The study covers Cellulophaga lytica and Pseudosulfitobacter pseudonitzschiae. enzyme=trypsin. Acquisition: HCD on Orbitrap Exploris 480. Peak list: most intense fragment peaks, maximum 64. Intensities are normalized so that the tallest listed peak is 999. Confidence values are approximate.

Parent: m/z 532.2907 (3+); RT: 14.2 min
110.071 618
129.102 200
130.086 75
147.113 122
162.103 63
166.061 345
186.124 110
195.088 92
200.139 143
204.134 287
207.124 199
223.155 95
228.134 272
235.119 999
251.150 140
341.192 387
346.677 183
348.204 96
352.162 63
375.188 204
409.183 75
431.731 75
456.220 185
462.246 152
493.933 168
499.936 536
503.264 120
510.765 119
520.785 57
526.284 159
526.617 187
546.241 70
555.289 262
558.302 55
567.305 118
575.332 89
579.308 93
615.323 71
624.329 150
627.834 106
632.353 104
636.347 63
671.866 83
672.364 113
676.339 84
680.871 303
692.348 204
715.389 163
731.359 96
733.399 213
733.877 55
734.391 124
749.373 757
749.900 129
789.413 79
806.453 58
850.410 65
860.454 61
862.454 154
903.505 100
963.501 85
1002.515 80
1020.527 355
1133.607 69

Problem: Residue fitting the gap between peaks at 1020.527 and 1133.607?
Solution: The observed gap, 113.080, agrees with the residue mass of leucine or isoleucine (L/I), 113.084.

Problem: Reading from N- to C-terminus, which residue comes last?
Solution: It is lysine (K).

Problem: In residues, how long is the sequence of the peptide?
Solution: Its length is 15 residues.

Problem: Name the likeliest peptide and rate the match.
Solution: PHLNIGTIGHVDHGK [fairly high, 90%]

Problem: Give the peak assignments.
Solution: 147.113 is y1+ +K, 204.134 is y2+ +G, 341.192 is y3+ +H, 456.220 is y4+ +D, 555.289 is y5+ +V, 692.348 is y6+ +H, 346.677 is y6++, 749.373 is y7+ +G, 375.188 is y7++, 862.454 is y8+ +I, 431.731 is y8++, 963.501 is y9+ +T, 1020.527 is y10+ +G, 510.765 is y10++, 1133.607 is y11+ +I, 567.305 is y11++, 624.329 is y12++ +N, 680.871 is y13++ +L, 499.936 is y14+++ +H, 235.119 is b2+ +PH, 348.204 is b3+ +L, 462.246 is b4+ +N, 575.332 is b5+ +I, 632.353 is b6+ +G, 733.399 is b7+ +T, 903.505 is b9+ +IG, 520.785 is b10++ +H, 627.834 is b12++ +VD, 129.102 is y1-H2O+, 130.086 is y1-NH3+, 186.124 is y2-H2O+, 731.359 is y7-H2O+, 1002.515 is y10-H2O+, 671.866 is y13-H2O++, 558.302 is b5-NH3+, 615.323 is b6-NH3+, 715.389 is b7-H2O+, 207.124 is a2+, 526.284 is parent-H2O+++, 526.617 is parent-NH3+++, 195.088 is int(GH), 200.139 is int(LN-CO), 223.155 is int(HL-CO), 228.134 is int(LN), 251.150 is int(HL), 352.162 is int(HVD), 409.183 is int(GHVD), 110.071 is imm H, 672.364 is y13-H2O++ isotope